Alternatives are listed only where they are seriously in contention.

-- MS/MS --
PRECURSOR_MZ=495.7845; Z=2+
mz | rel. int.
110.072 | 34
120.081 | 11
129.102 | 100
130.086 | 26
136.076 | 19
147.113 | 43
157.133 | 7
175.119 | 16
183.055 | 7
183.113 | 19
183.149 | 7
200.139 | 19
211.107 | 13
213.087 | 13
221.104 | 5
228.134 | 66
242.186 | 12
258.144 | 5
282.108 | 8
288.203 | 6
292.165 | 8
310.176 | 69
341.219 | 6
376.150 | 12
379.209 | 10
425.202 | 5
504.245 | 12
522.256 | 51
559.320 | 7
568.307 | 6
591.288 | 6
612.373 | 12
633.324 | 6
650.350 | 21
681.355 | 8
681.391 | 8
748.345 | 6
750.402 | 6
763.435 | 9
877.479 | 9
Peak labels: 147.113 is y1 +K, 310.176 is y2 +Y, 425.202 is y3 +D, 522.256 is y4 +P, 650.350 is y5 +K, 763.435 is y6 +I, 877.479 is y7 +N, 228.134 is b2 +LN, 341.219 is b3 +I, 681.391 is b6 +KPD, 129.102 is y1-H2O, 130.086 is y1-NH3, 292.165 is y2-H2O, 504.245 is y4-H2O, 633.324 is y5-NH3, 211.107 is b2-NH3, 200.139 is a2, 213.087 is int PD, 242.186 is int IK, 376.150 is int PDY, 136.076 is imm. Y
Interpretation: LNIKPDYK (99%)
Calculated monoisotopic mass: 989.5546 Da | Intensity explained: 74% | Precursor neutral mass: 989.554 Da | Order taken from the database: none

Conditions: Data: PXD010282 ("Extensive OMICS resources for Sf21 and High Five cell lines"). Species in the dataset: Spodoptera frugiperda and Trichoplusia ni. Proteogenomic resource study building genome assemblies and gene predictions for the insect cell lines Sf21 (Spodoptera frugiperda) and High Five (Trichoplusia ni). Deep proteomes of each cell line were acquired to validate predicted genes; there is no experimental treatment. Sample details: strain: Sf21; material: cells; extract: tryptic peptides, high pH reversed-phase prefractionated; method: MaxQuant Andromeda peak list, HCD FTMS. Digestion protease: trypsin. Charge deconvolution was applied to those fragments whose charge was readable.